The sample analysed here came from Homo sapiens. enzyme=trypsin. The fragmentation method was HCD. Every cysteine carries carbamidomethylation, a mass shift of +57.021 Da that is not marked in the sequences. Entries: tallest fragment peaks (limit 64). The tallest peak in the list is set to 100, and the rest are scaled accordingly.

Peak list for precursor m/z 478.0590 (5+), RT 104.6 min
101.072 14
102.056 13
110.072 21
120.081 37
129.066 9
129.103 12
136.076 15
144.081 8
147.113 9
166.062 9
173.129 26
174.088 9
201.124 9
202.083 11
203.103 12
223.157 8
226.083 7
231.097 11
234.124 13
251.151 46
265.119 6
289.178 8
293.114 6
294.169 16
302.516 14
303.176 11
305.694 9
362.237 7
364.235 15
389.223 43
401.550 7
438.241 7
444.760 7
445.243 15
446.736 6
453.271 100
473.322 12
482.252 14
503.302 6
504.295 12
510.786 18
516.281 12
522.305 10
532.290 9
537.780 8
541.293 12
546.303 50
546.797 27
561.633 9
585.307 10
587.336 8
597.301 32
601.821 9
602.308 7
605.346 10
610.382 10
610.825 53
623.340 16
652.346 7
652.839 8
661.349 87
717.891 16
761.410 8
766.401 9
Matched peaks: 453.271 y7(2+), 661.349 y11(2+), 610.825 y10(2+), 546.303 y9(2+), 251.151 b2, 120.081 imm F, 173.129 internal SL-28, 110.072 imm H, 510.786 y8(2+), 717.891 y12(2+), 364.235 b3, 101.072 imm Q, 302.516 y7(3+), 102.056 imm E, 504.295 b5-18, 203.103 internal TT, 473.322 y4, 129.103 y1-18, 202.083 internal NS, 231.097 internal TE, 303.176 b6-18(2+), 522.305 b5, 605.346 b6-18, 601.821 y10-18(2+), 147.113 y1, 201.124 internal SL, 174.088 internal NS-28, 223.157 a2, 761.410 y13(2+), 652.839 y11-17(2+), 602.308 y10-17(2+), 652.346 y11-18(2+), 444.760 y7-17(2+)
Candidates, best first:
* LHLGTTQNSLTEADFRELGRK, 0.99
PTMs: none
Molecular formula: C102H168N32O34
Error: +7.8 ppm
Organism: Homo sapiens